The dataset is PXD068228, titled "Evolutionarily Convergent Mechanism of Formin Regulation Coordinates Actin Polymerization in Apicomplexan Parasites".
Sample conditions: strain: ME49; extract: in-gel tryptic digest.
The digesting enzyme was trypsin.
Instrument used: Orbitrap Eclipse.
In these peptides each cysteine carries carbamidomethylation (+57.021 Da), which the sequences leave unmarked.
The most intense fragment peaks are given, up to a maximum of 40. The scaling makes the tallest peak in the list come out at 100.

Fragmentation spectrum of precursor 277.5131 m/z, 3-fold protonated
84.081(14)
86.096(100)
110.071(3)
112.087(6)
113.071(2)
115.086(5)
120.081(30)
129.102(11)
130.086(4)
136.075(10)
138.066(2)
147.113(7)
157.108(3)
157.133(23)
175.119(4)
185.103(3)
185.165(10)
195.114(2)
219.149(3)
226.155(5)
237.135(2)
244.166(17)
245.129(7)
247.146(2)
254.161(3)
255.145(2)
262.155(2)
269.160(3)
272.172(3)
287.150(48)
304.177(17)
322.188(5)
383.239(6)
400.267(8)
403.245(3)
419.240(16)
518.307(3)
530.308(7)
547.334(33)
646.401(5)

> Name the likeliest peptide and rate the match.
ALVFRPK
Assignment confidence: almost certain

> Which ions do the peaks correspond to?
{"y1": 147.113, "y2": 244.166, "y3": 400.267, "y4": 547.334, "y5": 646.401, "y1-H2O": 129.102, "y1-NH3": 130.086, "y2-H2O": 226.155, "y3-NH3": 383.239, "y4-NH3": 530.308, "a2": 157.133, "int VF-CO": 219.149, "int VF": 247.146, "int RP": 254.161, "int FR": 304.177, "int VFR": 403.245, "imm(K-NH3)": 84.081, "imm(L/I)": 86.096, "imm(R-NH3)": 112.087, "imm(F)": 120.081}